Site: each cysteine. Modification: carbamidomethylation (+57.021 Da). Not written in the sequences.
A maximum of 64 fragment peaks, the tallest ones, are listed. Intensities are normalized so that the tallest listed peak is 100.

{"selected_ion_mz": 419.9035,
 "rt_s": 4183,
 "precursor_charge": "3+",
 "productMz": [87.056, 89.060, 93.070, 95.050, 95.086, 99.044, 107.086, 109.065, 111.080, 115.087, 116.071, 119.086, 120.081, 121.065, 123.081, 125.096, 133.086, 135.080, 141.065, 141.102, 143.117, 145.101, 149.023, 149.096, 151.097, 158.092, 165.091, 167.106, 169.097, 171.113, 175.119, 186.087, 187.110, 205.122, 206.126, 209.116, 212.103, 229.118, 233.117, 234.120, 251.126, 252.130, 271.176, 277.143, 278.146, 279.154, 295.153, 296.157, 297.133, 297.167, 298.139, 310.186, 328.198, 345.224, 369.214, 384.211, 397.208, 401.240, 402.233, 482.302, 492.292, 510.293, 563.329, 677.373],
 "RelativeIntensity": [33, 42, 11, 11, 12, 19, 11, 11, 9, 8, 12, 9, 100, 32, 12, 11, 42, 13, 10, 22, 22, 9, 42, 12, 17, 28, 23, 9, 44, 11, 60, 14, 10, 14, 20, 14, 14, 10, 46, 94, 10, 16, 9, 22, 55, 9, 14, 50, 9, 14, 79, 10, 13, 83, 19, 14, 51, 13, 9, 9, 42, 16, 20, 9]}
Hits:
1. PAEVLANAFGLR | 99%
Modifications: none | Formula: C57H92N16O16 | Cleavages seen: 9 of 11 | Peptide ends: one end was not made by the enzyme | Residues whose order the peaks leave open: P1-A2, G10-L11
Labelled peaks: 87.056 immonium N, 120.081 immonium F, 141.102 a2, 158.092 y1-NH3, 169.097 b2, 175.119 y1, 271.176 y2-NH3, 298.139 b3, 328.198 y3-NH3, 345.224 y3, 369.214 a4, 397.208 b4, 492.292 y4, 510.293 b5, 563.329 y5, 677.373 y6

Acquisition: Protein digestion was performed with trypsin. Fragmentation was carried out by HCD.